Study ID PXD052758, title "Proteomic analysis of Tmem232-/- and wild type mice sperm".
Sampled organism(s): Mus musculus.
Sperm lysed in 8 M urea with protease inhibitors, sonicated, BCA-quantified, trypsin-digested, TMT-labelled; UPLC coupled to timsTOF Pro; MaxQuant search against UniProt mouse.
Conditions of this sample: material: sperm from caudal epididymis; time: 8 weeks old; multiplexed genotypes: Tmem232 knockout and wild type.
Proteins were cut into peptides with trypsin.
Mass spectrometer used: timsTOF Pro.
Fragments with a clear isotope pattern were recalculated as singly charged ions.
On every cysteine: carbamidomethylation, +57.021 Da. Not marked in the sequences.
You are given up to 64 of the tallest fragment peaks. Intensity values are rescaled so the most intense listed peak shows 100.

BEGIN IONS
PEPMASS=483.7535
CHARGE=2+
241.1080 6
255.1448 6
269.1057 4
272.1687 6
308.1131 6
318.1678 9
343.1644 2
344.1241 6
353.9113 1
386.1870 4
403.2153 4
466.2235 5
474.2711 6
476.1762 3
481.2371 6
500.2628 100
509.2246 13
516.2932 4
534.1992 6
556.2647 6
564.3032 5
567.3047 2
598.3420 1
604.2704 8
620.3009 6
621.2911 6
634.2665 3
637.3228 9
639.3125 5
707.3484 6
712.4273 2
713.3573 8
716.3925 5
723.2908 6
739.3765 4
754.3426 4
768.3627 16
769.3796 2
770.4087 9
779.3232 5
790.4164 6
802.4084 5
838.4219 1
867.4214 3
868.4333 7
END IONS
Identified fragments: 272.1687 [y2] | 403.2153 [y3] | 500.2628 [y4] | 637.3228 [y5] | 768.3627 [y6] | 867.4214 [y7] | 564.3032 [b5] | 255.1448 [y2-NH3] | 386.1870 [y3-NH3] | 620.3009 [y5-NH3] | 269.1057 [MH internal]
Peptide candidates:
#1 VVMHPMPR - 99%
Modifications: none; Molecular formula: C42H71N13O9S2; Calculated mass: 965.4939 Da; Precursor mass error: -1.5 ppm; Cleavages seen: 6 of 7; Protein: Multifunctional protein CAD (Cad, B2RQC6); Specificity: one end was not made by the enzyme; Stretches of unproven order: P7-R8